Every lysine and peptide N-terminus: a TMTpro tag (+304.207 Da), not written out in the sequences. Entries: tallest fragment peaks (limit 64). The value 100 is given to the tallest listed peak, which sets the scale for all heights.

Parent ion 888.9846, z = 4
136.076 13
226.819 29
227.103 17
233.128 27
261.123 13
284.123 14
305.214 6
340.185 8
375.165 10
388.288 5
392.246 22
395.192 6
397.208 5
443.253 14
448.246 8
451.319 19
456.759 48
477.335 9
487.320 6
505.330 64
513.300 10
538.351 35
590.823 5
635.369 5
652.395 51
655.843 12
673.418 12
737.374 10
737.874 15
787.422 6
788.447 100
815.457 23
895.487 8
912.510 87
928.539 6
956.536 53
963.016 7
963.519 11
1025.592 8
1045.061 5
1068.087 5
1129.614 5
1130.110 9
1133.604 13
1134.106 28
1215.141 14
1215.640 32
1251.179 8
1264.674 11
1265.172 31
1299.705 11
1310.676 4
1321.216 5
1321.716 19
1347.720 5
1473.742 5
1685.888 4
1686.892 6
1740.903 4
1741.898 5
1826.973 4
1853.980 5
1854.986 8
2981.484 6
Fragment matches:
  788.447 b5
  912.510 y5
  505.330 b2
  956.536 b7
  652.395 y3
  456.759 y5++
  538.351 y2
  1215.640 b20++ iso1
  1265.172 b21++ iso1
  1134.106 b19++ iso1
  233.128 int(PY-CO)
  815.457 y4
  392.246 b1
  451.319 y1
  227.103 int(PE)
  284.123 int(PAD)
  1215.141 b20++
  261.123 int(PY)
  136.076 imm Y
  1133.604 b19++
  673.418 b4
  1264.674 b21++
  963.519 b16++ iso1
  513.300 y6++
  375.165 int(PYN)
  477.335 a2
  1130.110 y17++ iso1
  340.185 int(PEL)
  1025.592 y6
  448.246 y5-NH3++
  895.487 y5-NH3
  963.016 b16++
  487.320 b2-H2O
  395.192 int(PAPE)
  305.214 intact tag
  928.539 a7
  1068.087 b18++
  1321.216 b22++
  397.208 int(IPAD)
  635.369 y3-NH3
  1129.614 y17++
First choice: SIPADPAPELGLDTSRPIMYVLPYNSK
Confidence: 0.99
Modifications: only the fixed ones
Molecular formula: C149[13C]14H260N34[15N]4O47S
Calculated monoisotopic mass: 3551.9195 Da

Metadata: Protease used: trypsin. The instrument in this experiment was Orbitrap Fusion Lumos.